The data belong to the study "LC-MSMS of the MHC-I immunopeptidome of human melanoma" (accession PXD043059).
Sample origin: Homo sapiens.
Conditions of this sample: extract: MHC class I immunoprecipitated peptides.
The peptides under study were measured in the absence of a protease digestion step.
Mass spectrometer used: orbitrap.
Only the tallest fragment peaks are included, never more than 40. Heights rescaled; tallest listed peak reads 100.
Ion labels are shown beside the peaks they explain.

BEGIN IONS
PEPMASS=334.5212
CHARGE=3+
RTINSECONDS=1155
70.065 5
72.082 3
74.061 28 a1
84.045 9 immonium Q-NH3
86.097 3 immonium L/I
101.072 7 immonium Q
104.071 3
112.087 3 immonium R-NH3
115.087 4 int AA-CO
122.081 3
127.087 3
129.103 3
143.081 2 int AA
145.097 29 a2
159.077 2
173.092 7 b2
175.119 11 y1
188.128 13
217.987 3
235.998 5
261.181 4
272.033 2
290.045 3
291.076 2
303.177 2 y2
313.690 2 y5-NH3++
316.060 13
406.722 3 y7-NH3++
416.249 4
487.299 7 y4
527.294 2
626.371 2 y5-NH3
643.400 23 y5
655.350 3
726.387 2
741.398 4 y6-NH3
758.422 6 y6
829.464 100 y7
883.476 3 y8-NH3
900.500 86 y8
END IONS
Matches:
1. TAADRAIQR - 99%
Modified residues: none; Precursor error: +0.4 ppm; Share of listed intensity explained: 82%; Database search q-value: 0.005; Organism: Homo sapiens; Measured neutral mass: 1000.542 Da; Order not fixed by the main ion series: A6-I7